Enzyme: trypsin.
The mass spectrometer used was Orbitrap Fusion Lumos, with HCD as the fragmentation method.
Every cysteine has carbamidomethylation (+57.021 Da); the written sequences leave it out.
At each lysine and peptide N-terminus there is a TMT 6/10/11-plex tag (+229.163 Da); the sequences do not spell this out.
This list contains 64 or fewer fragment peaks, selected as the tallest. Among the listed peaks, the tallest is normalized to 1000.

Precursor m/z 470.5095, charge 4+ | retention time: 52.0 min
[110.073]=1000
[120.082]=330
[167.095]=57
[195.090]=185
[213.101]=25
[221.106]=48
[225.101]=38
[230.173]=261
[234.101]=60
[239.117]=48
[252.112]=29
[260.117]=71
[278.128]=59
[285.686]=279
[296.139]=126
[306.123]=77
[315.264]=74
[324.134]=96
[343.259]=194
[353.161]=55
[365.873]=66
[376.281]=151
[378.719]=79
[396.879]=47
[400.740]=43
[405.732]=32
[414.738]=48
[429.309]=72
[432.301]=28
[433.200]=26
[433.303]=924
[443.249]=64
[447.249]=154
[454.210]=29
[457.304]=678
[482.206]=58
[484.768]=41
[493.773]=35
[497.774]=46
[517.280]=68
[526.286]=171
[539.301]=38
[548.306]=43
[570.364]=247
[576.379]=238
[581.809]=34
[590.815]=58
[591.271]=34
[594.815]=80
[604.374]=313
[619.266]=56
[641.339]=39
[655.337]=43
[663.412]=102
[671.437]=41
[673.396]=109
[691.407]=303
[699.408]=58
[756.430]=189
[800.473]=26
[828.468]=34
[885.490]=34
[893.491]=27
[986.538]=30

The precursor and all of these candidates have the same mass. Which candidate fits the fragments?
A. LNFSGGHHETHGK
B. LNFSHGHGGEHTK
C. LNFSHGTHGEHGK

Answer: C, LNFSHGTHGEHGK. Matching the b and y ions to the spectrum gives 11 for A, 13 for B and 25 for C.

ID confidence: confident, 99%
Identified fragments:
* 110.07 = imm. H
* 120.08 = imm. F
* 167.10 = int HG-CO
* 195.09 = int HG
* 221.11 = int TH-H2O
* 225.10 = int SH
* 230.17 = intact tag
* 239.12 = int TH
* 278.13 = int HGT-H2O
* 285.69 = y(3)^2
* 296.14 = int HGT
* 306.12 = int HGE-H2O
* 315.26 = a(1)
* 324.13 = int HGE
* 343.26 = b(1)
* 353.16 = int GTHG
* 376.28 = y(1)
* 378.72 = y(5)^2
* 396.88 = y(9)^3
* 405.73 = b(5)-H2O^2
* 414.74 = b(5)^2
* 429.31 = a(2)
* 433.20 = int HGTH
* 433.30 = y(2)
* 443.25 = b(6)^2
* 447.25 = y(6)^2
* 457.30 = b(2)
* 484.77 = b(7)-H2O^2
* 493.77 = b(7)^2
* 497.77 = y(7)^2
* 517.28 = y(8)-H2O^2
* 526.29 = y(8)^2
* 570.36 = y(3)
* 576.38 = a(3)
* 581.81 = b(9)-H2O^2
* 590.82 = b(9)^2
* 594.82 = y(9)^2
* 604.37 = b(3)
* 655.34 = b(10)^2
* 663.41 = a(4)
* 673.40 = b(4)-H2O
* 691.41 = b(4)
* 699.41 = y(4)
* 756.43 = y(5)
* 800.47 = a(5)
* 828.47 = b(5)
* 885.49 = b(6)
* 893.49 = y(6)
* 986.54 = b(7)